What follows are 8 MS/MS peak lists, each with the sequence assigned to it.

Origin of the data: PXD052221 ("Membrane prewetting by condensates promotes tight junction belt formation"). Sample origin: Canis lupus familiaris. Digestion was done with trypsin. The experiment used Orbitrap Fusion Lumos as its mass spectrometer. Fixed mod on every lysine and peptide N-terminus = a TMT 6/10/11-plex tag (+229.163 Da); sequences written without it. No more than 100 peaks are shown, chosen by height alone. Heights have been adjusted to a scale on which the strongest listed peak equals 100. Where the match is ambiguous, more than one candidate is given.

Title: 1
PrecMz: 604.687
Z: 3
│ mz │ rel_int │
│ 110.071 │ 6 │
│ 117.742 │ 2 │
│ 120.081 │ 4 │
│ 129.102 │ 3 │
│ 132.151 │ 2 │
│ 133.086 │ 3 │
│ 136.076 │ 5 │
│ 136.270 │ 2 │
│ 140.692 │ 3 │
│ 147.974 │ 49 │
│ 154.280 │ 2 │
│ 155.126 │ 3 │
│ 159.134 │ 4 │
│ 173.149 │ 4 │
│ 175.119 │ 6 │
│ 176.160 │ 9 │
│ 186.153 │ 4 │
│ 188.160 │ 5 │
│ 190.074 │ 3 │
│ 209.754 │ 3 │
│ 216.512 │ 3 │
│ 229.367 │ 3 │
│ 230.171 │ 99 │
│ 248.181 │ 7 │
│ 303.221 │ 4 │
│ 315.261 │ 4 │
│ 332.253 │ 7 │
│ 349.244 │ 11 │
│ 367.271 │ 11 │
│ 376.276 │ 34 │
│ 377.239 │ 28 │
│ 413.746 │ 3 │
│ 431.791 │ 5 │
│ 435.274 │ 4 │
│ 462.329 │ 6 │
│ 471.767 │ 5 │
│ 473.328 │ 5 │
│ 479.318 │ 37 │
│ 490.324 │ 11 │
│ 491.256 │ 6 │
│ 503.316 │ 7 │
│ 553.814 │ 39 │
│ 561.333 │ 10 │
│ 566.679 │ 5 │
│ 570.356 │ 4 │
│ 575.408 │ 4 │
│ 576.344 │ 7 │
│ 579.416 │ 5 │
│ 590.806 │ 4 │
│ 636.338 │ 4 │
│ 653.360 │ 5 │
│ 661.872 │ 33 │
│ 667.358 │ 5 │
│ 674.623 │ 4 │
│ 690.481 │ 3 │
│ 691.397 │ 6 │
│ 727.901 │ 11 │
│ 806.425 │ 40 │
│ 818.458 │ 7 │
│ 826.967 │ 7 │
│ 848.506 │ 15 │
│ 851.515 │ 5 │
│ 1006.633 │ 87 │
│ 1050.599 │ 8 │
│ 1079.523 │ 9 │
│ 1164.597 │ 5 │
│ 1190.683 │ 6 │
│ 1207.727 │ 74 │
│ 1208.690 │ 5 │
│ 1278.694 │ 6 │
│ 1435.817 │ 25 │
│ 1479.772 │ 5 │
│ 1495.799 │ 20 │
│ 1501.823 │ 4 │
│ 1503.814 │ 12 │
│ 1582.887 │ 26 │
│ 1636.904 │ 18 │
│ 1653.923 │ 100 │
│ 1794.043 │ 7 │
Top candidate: FLNSDGSEKK, probability 99%
Modifications: only the fixed ones | Bond coverage: 8 of 9
Fragment assignments: 230.171 [cleaved tag]; 1006.633 [y5]; 806.425 [b5]; 376.276 [y1]; 661.872 [y8++]; 377.239 [b1]; 1435.817 [y9]; 349.244 [a1]; 367.271 [y2++]; 490.324 [b2]; 561.333 [y6++]; 1079.523 [b8]; 691.397 [b4]; 462.329 [a2]; 1190.683 [y7-H2O]; 1208.690 [y7]; 653.360 [y8-NH3++]; 431.791 [y3++]; 120.081 [F immonium]

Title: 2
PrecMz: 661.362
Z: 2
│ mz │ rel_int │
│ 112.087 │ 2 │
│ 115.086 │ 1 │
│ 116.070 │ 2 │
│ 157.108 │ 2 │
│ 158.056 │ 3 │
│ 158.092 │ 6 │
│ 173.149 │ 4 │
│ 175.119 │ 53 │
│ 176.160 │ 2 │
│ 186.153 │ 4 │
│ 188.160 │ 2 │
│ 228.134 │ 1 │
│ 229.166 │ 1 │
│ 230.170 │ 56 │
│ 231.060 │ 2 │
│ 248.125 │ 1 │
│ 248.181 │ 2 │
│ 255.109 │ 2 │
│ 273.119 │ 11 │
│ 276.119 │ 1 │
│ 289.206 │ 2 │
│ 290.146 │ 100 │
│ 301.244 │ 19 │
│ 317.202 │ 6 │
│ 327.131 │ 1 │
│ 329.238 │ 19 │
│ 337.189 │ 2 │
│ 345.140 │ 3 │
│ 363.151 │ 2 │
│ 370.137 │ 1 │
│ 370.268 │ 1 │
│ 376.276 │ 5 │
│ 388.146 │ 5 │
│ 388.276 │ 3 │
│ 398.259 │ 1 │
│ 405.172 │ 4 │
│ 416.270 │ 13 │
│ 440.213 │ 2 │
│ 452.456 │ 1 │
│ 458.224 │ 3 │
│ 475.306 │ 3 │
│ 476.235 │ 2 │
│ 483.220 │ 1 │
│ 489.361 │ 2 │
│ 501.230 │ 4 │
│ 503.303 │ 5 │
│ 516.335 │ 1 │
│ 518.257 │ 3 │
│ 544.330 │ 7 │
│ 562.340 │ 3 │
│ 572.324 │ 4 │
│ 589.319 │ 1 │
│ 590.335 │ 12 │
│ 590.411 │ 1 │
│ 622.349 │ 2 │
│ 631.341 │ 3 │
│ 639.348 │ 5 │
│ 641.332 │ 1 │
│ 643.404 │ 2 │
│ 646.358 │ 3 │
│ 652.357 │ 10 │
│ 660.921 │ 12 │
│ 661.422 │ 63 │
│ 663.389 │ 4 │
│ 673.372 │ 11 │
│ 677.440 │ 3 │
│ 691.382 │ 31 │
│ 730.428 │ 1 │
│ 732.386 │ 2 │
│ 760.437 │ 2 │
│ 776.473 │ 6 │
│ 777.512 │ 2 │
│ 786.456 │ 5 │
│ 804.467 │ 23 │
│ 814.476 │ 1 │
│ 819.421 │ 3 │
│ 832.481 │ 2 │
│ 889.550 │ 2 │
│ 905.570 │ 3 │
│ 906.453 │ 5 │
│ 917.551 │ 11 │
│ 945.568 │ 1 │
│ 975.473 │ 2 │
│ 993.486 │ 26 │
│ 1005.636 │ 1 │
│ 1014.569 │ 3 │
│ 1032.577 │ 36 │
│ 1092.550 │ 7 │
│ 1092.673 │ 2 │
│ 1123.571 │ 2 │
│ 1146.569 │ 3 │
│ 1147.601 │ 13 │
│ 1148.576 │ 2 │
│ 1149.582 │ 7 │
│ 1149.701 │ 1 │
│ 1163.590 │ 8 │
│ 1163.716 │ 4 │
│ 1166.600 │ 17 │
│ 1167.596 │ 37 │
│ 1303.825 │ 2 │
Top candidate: VSSSTLLDDR, probability 99%
Modifications: only the fixed ones | Bond coverage: 9 of 9
Fragment assignments: 290.146 [y2]; 230.170 [cleaved tag]; 175.119 [y1]; 1032.577 [b8]; 691.382 [b5]; 993.486 [y9]; 804.467 [b6]; 301.244 [a1]; 329.238 [b1]; 1147.601 [b9]; 416.270 [b2]; 590.335 [b4]; 273.119 [y2-NH3]; 917.551 [b7]; 673.372 [b5-H2O]; 652.357 [precursor-H2O++]; 776.473 [a6]; 158.092 [y1-NH3]; 906.453 [y8]; 388.146 [y3-NH3]; 503.303 [b3]; 786.456 [b6-H2O]; 663.389 [a5]; 501.230 [y4-NH3]; 572.324 [b4-H2O]; 405.172 [y3]; 819.421 [y7]; 562.340 [a4]; 631.341 [y5]; 475.306 [a3]; 388.276 [a2]; 518.257 [y4]; 1014.569 [b8-H2O]; 112.087 [R-NH3 immonium]; 975.473 [y9-H2O]; 889.550 [a7]; 732.386 [y6]; 231.060 [internal-DD]; 363.151 [internal-SSST]; 157.108 [y1-H2O]; 398.259 [b2-H2O]; 276.119 [internal-SST]

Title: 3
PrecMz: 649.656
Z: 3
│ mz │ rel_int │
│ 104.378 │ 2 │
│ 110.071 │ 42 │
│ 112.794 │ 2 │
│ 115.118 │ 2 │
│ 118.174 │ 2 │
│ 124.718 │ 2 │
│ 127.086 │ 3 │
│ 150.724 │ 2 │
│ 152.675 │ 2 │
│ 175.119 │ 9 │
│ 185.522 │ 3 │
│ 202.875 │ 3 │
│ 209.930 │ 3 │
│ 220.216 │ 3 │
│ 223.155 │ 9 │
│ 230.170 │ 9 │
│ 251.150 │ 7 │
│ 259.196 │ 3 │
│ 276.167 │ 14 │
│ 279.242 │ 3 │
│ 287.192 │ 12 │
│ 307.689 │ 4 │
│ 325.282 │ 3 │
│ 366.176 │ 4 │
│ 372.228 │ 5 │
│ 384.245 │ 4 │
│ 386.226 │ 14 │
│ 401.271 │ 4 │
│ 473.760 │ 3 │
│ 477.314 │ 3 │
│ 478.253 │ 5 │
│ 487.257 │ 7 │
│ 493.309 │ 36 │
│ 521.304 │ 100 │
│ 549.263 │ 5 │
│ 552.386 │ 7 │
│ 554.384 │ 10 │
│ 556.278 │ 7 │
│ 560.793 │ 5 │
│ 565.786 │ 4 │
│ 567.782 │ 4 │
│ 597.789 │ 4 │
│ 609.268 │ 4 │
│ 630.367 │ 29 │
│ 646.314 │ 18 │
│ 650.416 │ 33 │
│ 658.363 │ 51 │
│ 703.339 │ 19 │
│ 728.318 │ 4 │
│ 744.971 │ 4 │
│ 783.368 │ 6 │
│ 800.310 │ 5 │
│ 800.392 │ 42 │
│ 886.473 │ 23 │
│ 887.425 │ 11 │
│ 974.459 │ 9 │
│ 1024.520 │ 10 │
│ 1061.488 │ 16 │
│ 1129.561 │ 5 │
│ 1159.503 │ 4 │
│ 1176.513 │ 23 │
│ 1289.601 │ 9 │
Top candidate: GPHHLDSSSPGPGSETR, probability 99%
Modifications: only the fixed ones | Bond coverage: 14 of 16
Fragment assignments: 521.304 [b3]; 658.363 [b4]; 800.392 [y8]; 110.071 [H immonium]; 493.309 [a3]; 630.367 [a4]; 1176.513 [y12]; 886.473 [b6]; 703.339 [y7]; 646.314 [y6]; 1061.488 [y11]; 276.167 [y2]; 386.226 [b5++]; 287.192 [b1]; 887.425 [y9]; 223.155 [internal-HL-CO]; 175.119 [y1]; 230.170 [cleaved tag]; 974.459 [y10]; 1289.601 [y13]; 487.257 [b7++]; 251.150 [internal-HL]; 783.368 [y8-NH3]; 478.253 [b7-H2O++]; 1129.561 [b9-H2O]; 549.263 [y5]; 366.176 [internal-HLD]; 384.245 [b2]; 259.196 [a1]

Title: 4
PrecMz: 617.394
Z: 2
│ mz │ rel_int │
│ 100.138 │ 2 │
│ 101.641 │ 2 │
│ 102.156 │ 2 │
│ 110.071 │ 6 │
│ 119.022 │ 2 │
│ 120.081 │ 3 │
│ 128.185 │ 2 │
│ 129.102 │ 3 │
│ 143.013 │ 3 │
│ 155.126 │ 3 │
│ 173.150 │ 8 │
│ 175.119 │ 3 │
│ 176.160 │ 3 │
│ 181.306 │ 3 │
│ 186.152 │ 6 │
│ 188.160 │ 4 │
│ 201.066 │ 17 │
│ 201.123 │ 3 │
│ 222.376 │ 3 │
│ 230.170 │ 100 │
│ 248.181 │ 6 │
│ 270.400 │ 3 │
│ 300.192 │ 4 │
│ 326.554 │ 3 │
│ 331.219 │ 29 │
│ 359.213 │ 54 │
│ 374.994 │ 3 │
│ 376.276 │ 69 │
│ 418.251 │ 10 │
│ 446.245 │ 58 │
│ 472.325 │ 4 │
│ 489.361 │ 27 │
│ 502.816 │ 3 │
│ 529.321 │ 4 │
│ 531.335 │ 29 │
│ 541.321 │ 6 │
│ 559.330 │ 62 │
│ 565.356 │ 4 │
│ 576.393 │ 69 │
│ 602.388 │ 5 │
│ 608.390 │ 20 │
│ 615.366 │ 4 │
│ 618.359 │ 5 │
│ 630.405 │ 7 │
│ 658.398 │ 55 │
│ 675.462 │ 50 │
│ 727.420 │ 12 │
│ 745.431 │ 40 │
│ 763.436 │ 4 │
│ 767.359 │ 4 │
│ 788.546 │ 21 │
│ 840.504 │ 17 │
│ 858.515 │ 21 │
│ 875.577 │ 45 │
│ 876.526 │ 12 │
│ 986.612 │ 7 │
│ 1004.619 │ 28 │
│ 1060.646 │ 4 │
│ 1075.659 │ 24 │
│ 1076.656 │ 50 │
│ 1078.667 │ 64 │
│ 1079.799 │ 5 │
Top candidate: ESIVSLK, probability 99%
Modifications: only the fixed ones | Bond coverage: 6 of 6
Fragment assignments: 230.170 [cleaved tag]; 376.276 [y1]; 576.393 [y3]; 559.330 [b3]; 446.245 [b2]; 658.398 [b4]; 359.213 [b1]; 675.462 [y4]; 875.577 [y6]; 745.431 [b5]; 531.335 [a3]; 331.219 [a1]; 489.361 [y2]; 788.546 [y5]; 858.515 [b6]; 608.390 [precursor-H2O++]; 840.504 [b6-H2O]; 727.420 [b5-H2O]; 418.251 [a2]; 630.405 [a4]; 541.321 [b3-H2O]; 300.192 [internal-SIV]; 201.123 [internal-SI]

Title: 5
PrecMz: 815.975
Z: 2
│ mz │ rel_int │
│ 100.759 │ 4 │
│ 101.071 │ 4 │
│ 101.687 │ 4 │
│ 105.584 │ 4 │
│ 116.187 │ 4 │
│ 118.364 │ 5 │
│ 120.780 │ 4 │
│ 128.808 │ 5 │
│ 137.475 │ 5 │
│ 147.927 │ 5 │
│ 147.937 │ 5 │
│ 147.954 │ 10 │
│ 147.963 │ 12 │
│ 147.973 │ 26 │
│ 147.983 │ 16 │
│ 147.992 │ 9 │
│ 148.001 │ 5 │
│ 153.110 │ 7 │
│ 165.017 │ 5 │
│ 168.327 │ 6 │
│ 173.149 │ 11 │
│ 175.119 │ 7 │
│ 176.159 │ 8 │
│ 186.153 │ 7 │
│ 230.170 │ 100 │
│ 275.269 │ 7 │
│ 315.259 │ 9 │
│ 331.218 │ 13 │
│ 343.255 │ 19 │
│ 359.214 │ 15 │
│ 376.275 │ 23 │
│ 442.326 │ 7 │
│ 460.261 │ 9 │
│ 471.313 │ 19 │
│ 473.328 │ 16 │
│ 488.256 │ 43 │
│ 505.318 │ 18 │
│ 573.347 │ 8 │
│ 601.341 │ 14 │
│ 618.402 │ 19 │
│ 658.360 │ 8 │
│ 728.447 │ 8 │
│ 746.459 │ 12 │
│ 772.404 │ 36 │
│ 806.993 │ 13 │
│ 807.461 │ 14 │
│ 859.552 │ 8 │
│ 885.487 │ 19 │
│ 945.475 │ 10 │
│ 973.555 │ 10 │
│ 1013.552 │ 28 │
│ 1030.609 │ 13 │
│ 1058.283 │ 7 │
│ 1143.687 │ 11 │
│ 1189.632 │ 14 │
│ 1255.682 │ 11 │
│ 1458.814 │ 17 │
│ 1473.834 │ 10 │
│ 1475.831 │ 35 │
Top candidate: EEIGNIQLEK, probability 99%
Modifications: only the fixed ones | Bond coverage: 9 of 9
Fragment assignments: 230.170 [cleaved tag]; 488.256 [b2]; 772.404 [b5]; 1013.552 [b7]; 376.275 [y1]; 885.487 [b6]; 618.402 [y3]; 505.318 [y2]; 359.214 [b1]; 601.341 [b3]; 807.461 [precursor-NH3++]; 331.218 [a1]; 1030.609 [y7]; 746.459 [y4]; 1143.687 [y8]; 1255.682 [b9]; 460.261 [a2]; 573.347 [a3]; 658.360 [b4]; 859.552 [y5]; 728.447 [y4-H2O]; 101.071 [Q immonium]

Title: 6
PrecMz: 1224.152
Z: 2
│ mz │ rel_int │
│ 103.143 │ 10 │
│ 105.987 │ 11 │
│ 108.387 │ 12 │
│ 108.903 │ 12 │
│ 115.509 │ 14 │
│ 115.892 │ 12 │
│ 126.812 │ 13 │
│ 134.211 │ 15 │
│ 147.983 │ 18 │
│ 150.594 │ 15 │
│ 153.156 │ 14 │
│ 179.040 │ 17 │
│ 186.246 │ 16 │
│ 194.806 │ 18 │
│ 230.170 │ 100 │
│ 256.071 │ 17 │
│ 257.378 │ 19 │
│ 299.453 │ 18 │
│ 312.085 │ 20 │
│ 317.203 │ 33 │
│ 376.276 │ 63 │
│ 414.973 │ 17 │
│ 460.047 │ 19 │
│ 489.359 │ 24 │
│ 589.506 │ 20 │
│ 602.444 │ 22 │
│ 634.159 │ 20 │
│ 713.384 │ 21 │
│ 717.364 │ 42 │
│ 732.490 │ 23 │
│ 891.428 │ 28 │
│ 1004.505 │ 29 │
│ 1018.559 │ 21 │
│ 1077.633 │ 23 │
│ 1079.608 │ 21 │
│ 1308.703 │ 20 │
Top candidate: SPSTDSSLYETYGVELIK, probability 90%
Modifications: only the fixed ones | Bond coverage: 7 of 17
Fragment assignments: 230.170 [cleaved tag]; 376.276 [y1]; 717.364 [b5]; 317.203 [b1]; 1004.505 [b8]; 891.428 [b7]; 489.359 [y2]; 602.444 [y3]

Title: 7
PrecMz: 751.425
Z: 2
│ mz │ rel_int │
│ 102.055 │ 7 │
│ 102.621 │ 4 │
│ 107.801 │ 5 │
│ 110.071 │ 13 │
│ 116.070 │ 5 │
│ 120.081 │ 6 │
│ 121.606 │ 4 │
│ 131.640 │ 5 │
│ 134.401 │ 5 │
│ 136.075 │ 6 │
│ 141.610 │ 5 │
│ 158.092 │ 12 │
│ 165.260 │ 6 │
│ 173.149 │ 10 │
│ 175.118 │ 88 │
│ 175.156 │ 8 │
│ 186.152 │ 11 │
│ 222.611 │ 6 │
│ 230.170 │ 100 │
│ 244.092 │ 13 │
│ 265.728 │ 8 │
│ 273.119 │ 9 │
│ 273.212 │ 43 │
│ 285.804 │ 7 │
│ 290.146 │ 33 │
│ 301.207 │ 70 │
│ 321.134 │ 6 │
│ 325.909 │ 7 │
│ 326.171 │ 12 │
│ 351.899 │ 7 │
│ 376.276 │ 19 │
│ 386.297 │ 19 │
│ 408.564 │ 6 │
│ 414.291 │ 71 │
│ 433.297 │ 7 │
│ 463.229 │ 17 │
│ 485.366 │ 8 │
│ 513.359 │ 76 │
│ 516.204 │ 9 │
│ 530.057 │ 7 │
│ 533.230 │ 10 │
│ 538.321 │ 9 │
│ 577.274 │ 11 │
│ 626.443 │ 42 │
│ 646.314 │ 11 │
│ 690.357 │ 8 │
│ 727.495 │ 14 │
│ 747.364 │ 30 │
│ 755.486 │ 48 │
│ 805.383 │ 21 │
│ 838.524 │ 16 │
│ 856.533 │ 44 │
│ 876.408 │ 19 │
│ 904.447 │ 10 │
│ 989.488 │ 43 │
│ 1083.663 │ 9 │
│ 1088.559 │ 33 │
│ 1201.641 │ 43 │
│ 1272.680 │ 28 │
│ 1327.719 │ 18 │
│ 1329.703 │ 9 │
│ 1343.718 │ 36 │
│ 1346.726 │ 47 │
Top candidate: ALVLETLNEDR, probability 99%
Modifications: only the fixed ones | Bond coverage: 10 of 10
Fragment assignments: 230.170 [cleaved tag]; 175.118 [y1]; 513.359 [b3]; 414.291 [b2]; 301.207 [b1]; 755.486 [b5]; 856.533 [b6]; 989.488 [y8]; 1201.641 [y10]; 273.212 [a1]; 626.443 [b4]; 290.146 [y2]; 1088.559 [y9]; 747.364 [y6]; 386.297 [a2]; 876.408 [y7]; 1327.719 [b10]; 838.524 [b6-H2O]; 727.495 [a5]; 244.092 [internal-NE]; 158.092 [y1-NH3]; 646.314 [y5]; 533.230 [y4]; 273.119 [y2-NH3]; 516.204 [y4-NH3]; 1083.663 [b8]; 485.366 [a3]; 102.055 [E immonium]

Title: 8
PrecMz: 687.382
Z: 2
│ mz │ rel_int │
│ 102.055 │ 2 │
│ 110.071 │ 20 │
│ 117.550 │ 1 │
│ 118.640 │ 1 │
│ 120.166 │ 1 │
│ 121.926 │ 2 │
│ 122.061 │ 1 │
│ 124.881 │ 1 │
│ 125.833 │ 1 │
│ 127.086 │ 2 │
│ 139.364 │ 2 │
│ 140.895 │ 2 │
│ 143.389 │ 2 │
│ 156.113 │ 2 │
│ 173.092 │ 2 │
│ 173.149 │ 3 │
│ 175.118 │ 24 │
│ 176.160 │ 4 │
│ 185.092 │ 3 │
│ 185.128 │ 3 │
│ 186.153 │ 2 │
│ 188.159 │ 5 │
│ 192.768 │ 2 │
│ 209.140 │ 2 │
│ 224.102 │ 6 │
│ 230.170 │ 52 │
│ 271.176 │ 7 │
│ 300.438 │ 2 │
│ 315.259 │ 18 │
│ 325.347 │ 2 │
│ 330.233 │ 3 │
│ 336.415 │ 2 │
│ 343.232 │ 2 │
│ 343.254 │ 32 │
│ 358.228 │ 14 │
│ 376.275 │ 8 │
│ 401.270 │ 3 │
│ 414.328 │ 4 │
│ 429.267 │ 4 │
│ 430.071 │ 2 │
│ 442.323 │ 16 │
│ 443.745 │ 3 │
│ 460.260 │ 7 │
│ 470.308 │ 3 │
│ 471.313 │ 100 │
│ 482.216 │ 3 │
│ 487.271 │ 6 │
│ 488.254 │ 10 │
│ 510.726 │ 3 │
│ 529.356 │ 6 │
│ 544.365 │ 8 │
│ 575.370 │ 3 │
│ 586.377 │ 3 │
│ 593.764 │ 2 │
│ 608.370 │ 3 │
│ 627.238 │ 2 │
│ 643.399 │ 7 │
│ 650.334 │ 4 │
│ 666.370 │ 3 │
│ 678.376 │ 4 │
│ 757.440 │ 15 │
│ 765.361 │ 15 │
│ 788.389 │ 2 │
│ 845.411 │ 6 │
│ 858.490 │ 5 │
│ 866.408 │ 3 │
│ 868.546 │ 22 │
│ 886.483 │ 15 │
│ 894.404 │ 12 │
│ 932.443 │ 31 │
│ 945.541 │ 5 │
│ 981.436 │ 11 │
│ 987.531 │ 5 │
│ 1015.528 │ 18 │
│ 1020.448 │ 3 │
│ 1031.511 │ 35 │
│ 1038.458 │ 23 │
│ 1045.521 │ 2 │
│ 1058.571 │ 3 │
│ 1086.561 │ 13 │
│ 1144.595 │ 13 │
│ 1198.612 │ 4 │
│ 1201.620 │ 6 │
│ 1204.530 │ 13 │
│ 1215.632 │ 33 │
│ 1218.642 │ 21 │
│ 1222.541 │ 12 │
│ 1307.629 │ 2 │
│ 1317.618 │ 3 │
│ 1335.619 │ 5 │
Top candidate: LVSGGNEEALR, probability 99%
Modifications: only the fixed ones | Bond coverage: 10 of 10
Fragment assignments: 230.170 [cleaved tag]; 1031.511 [y10]; 343.254 [b1]; 932.443 [y9]; 175.118 [y1]; 1015.528 [b8]; 315.259 [a1]; 442.323 [b2]; 757.440 [b6]; 886.483 [b7]; 1086.561 [b9]; 271.176 [y2-NH3]; 643.399 [b5]; 529.356 [b3]; 845.411 [y8]; 858.490 [a7]; 987.531 [a8]; 678.376 [precursor-H2O++]; 414.328 [a2]; 1058.571 [a9]; 586.377 [b4]; 102.055 [E immonium]; 788.389 [y7]